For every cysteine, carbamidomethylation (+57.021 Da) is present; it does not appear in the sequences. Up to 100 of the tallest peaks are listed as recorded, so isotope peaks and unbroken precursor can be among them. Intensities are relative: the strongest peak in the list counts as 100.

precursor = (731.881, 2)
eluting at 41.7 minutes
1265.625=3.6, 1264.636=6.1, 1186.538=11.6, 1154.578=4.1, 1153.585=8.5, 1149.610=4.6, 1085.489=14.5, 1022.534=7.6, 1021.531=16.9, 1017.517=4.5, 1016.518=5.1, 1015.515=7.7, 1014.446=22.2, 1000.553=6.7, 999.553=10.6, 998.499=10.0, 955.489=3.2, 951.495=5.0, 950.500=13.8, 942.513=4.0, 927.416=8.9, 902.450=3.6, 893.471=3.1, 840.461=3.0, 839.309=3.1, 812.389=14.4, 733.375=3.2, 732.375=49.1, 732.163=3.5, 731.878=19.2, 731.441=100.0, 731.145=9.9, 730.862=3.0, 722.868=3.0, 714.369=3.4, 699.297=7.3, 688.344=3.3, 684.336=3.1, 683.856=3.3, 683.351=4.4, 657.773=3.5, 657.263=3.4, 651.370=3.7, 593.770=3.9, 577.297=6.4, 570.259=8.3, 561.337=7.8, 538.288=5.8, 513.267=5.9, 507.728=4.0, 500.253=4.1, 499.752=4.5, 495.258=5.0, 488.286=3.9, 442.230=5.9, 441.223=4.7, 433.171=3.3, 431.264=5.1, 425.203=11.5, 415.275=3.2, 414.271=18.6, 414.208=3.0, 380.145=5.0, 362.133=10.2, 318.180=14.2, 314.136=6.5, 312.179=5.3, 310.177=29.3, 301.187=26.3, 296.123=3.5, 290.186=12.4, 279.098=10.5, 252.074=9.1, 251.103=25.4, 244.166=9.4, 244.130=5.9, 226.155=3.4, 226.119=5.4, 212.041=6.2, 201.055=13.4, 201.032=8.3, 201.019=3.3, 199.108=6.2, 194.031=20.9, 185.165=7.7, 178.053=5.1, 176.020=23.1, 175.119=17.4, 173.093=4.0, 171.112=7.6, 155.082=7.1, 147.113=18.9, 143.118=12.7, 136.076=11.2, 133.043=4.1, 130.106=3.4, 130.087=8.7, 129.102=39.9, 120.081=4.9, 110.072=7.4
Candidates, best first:
* PTDKAGNQLLDYK	0.99
PTMs: none
Chemical formula: C64H103N17O22
Monoisotopic mass: 1461.7464 Da
Cleavages seen: 12 of 12
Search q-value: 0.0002
Protein match: Catalase core domain-containing protein (GEV33_012579, A0A8J6H8U8)
Location: 2-14
Protein's organism: Tenebrio molitor
Neutral mass: 1461.747 Da
Fragment matches:
129.102,y1-18
130.087,y1-17
130.106,y1-18 isotope
136.076,Imm-Y
147.113,y1
171.112,a2
199.108,b2
296.123,b3-18
310.177,y2
314.136,b3
425.203,y3
442.230,b4
495.258,b5-18
513.267,b5
538.288,y4
577.297,b11^2+
651.370,y5
683.351,y12^2+
683.856,y12^2+ isotope
684.336,b7
722.868,parent-18^2+
731.878,parent^2+
812.389,b8
893.471,y7
950.500,y8
951.495,y8 isotope
1021.531,y9
1022.534,y9 isotope
1149.610,y10
1153.585,b11
1264.636,y11

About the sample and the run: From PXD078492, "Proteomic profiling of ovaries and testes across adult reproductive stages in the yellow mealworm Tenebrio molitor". Organism(s): Tenebrio molitor. Experimental condition: material: ovary; time: 1 days post-eclosion. Digestion was done with trypsin. MS instrument: Q Exactive HF | fragmentation: HCD.